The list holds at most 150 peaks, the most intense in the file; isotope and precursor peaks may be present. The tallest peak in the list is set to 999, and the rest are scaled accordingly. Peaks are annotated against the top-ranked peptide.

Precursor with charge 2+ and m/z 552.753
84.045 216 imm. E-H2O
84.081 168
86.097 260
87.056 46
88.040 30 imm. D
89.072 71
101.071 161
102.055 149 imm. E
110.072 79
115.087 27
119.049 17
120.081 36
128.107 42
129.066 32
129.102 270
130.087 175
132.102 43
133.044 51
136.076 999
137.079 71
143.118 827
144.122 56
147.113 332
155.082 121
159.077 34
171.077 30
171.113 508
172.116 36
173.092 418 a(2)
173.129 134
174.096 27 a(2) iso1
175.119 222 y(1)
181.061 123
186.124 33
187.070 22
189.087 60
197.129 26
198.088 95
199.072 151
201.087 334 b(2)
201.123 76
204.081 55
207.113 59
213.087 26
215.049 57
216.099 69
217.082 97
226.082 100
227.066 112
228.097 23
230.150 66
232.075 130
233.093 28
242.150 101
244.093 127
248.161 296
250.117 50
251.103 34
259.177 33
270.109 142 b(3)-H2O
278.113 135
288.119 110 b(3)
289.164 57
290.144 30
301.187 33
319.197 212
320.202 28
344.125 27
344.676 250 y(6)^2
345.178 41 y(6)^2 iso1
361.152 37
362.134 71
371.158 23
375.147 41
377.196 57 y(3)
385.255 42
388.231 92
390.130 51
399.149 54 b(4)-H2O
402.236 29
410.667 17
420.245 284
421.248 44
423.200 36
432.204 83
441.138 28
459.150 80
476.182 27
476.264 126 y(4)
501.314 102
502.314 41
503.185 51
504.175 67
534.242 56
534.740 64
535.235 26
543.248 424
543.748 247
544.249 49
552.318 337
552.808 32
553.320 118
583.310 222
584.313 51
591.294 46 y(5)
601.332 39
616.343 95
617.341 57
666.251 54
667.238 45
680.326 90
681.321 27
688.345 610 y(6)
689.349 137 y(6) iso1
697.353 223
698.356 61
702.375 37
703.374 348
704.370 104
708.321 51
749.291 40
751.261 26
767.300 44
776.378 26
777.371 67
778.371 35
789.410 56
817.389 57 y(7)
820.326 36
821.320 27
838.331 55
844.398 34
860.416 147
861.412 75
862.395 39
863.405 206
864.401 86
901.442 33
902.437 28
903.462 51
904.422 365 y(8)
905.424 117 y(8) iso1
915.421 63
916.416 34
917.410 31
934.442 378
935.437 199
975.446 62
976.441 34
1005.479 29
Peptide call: AESEPDVAMR (confidence 99%)
Theoretical neutral mass: 1103.4917 Da
Bonds covered: 7 of 9
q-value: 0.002
From protein: dTDP-4-dehydrorhamnose reductase (rfbD, A0ABX6EK70)
Precursor neutral mass: 1103.491 Da
Order taken from the database: A1-E2, A8-M9

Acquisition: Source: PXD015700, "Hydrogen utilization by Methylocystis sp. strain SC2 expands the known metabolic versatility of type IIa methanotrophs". Source organism: Methylocystis hydrogenophila. The sample: strain: SC2; material: cells. Digestion: trypsin. Run on Q Exactive.